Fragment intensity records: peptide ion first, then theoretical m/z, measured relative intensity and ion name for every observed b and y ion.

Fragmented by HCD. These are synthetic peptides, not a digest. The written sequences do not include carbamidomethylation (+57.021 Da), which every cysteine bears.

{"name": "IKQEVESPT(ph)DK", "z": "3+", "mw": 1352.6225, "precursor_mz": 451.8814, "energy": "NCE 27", "peaks": [[147.113,589,"y1"],[242.186,200,"b2"],[250.147,150,"b4 2+"],[262.140,260,"y2"],[270.607,470,"y4 2+"],[299.682,330,"b5 2+"],[314.123,100,"y5 2+"],[364.203,200,"b6 2+"],[499.287,739,"b4"],[540.207,350,"y4"],[598.356,240,"b5"],[620.776,240,"y10 2+"],[627.239,999,"y5"],[727.398,180,"b6"],[756.281,310,"y6"]]}

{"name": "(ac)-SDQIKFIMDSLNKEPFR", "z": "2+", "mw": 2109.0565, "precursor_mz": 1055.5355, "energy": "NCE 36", "peaks": [[175.119,140,"y1"],[245.077,140,"b2"],[322.187,20,"y2"],[373.135,999,"b3"],[419.240,659,"y3"],[486.219,290,"b4"],[548.283,140,"y4"],[618.806,20,"y10 2+"],[675.348,30,"y11 2+"],[676.378,90,"y5"],[748.882,40,"y12 2+"],[761.383,310,"b6"],[790.421,100,"y6"],[812.929,130,"y13 2+"],[869.471,20,"y14 2+"],[874.467,70,"b7"],[903.505,90,"y7"],[933.501,20,"y15 2+"],[990.537,649,"y8"],[1005.507,10,"b8"],[1105.564,280,"y9"],[1120.534,20,"b9"],[1236.604,609,"y10"],[1349.688,470,"y11"],[1496.757,619,"y12"],[1624.852,280,"y13"],[1737.936,30,"y14"]]}

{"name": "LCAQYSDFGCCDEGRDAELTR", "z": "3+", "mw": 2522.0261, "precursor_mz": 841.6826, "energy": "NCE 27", "peaks": [[175.119,50,"y1"],[274.122,390,"b2"],[345.159,120,"b3"],[389.251,30,"y3"],[473.218,60,"b4"],[523.765,60,"y9 2+"],[589.330,100,"y5"],[636.281,30,"b5"],[661.294,30,"y11 2+"],[741.309,30,"y12 2+"],[769.820,200,"y13 2+"],[843.354,370,"y14 2+"],[900.867,170,"y15 2+"],[944.383,709,"y16 2+"],[1025.915,879,"y17 2+"],[1046.522,50,"y9"],[1089.944,300,"y18 2+"],[1124.441,160,"b19 2+"],[1125.463,999,"y19 2+"]]}

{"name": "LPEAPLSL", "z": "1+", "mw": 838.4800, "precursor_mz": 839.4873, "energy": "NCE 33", "peaks": [[211.144,769,"b2"],[219.134,130,"y2"],[340.187,350,"b3"],[411.224,410,"b4"],[429.271,999,"y4"],[500.308,260,"y5"],[508.277,190,"b5"],[621.361,160,"b6"],[708.393,140,"b7"],[726.403,270,"y7"]]}

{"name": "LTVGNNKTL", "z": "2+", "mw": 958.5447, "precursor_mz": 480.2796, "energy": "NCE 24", "peaks": [[132.102,100,"y1"],[215.139,559,"b2"],[233.150,100,"y2"],[361.245,30,"y3"],[364.208,30,"b7 2+"],[371.229,20,"b4"],[373.214,310,"y7 2+"],[414.732,80,"b8 2+"],[423.738,90,"y8 2+"],[475.287,30,"y4"],[589.330,80,"y5"],[599.315,10,"b6"],[646.352,609,"y6"],[727.410,120,"b7"],[745.420,999,"y7"],[828.457,150,"b8"],[846.468,290,"y8"]]}